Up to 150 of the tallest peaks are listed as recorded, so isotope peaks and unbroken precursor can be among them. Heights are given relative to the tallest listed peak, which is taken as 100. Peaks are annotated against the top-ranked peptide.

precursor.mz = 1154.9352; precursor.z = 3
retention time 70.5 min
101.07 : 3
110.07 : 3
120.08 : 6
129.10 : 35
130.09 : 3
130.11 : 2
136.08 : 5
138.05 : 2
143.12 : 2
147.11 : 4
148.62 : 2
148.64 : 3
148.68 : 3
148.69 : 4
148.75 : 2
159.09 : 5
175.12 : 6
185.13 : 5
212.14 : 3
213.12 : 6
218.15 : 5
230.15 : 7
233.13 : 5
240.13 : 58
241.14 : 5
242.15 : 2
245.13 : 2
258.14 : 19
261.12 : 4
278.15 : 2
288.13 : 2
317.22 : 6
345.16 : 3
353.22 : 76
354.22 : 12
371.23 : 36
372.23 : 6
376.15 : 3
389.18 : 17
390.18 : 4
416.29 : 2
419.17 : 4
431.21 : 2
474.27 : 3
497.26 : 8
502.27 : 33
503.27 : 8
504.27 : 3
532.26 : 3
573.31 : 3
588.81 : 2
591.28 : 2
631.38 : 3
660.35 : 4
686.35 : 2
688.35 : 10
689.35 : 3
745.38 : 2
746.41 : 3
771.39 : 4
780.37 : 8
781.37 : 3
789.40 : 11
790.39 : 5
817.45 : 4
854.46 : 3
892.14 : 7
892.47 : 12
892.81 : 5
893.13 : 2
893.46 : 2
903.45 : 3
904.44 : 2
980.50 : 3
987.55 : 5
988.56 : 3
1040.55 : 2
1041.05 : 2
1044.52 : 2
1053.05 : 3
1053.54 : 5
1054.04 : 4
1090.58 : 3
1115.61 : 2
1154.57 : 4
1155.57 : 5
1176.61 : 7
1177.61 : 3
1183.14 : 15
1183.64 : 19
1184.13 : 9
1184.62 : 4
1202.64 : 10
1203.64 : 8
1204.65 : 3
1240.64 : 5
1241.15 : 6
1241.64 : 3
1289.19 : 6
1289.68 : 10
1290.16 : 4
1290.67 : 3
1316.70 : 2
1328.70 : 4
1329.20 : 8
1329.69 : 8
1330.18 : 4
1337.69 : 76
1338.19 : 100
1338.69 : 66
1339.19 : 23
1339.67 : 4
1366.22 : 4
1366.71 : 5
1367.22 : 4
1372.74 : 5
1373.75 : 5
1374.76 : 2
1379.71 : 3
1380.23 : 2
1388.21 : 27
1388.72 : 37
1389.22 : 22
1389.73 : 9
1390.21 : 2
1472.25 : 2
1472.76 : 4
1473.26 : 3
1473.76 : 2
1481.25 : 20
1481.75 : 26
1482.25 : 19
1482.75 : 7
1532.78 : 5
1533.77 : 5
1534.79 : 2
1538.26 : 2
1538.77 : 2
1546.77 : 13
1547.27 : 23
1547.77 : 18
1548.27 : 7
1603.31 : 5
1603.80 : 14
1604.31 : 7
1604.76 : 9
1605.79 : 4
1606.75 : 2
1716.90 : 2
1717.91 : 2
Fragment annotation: {"101.07": "immonium Q", "110.07": "immonium H", "129.10": "a1", "130.11": "a1 13C", "136.08": "immonium Y", "159.09": "immonium W", "175.12": "y1", "230.15": "a2", "240.13": "b2-H2O", "241.14": "b2-H2O 13C", "245.13": "internal IM", "258.14": "b2", "288.13": "internal WT", "353.22": "b3-H2O", "354.22": "b3-H2O 13C", "371.23": "b3", "372.23": "b3 13C", "419.17": "internal MWT", "431.21": "internal IMW", "474.27": "a4", "497.26": "y4", "502.27": "b4", "503.27": "b4 13C", "532.26": "internal TIMW", "588.81": "y11++", "660.35": "a5", "688.35": "b5", "689.35": "b5 13C", "771.39": "b6-H2O", "780.37": "y7", "781.37": "y7 13C", "789.40": "b6", "790.39": "b6 13C", "980.50": "y9", "1040.55": "y19++", "1041.05": "y19++ 13C", "1176.61": "y11", "1177.61": "y11 13C", "1183.14": "y22++", "1183.64": "y22++ 13C", "1184.13": "y22++ 13C2", "1184.62": "y22++ 13C3", "1240.64": "y23++", "1241.15": "y23++ 13C", "1241.64": "y23++ 13C2", "1289.19": "y24++", "1289.68": "y12", "1290.67": "y12 13C", "1328.70": "y25-H2O++", "1329.20": "y25-NH3++", "1329.69": "y25-NH3++ 13C", "1330.18": "y25-NH3++ 13C2", "1337.69": "y25++", "1338.19": "y25++ 13C", "1338.69": "y25++ 13C2", "1339.19": "y25++ 13C3", "1379.71": "y26-NH3++", "1388.21": "y26++", "1388.72": "y26++ 13C", "1389.22": "y26++ 13C2", "1389.73": "y26++ 13C3", "1472.25": "y27-H2O++", "1472.76": "y27-H2O++ 13C", "1473.26": "y27-H2O++ 13C2", "1473.76": "y27-H2O++ 13C3", "1481.25": "y27++", "1481.75": "y27++ 13C", "1482.25": "y27++ 13C2", "1482.75": "y27++ 13C3", "1546.77": "y28++", "1547.27": "y28++ 13C", "1547.77": "y28++ 13C2", "1548.27": "y28++ 13C3", "1603.31": "y29++"}
Assignment: (+57.02)-VTIMWTPPDSVVSGYRVEVLPVSLPGEHGQR, 0.75
Neutral mass: 3461.784 Da

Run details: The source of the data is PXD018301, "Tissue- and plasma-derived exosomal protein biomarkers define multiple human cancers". Species listed for the study: Homo sapiens and Mus musculus. Recorded for this sample: strain: 4T1 (breast cancer cell line); material: exosomes from cell culture supernatant; extract: sequential ultracentrifugation, tryptic digest. Proteins were digested with trypsin. Note that fragmentation was by HCD.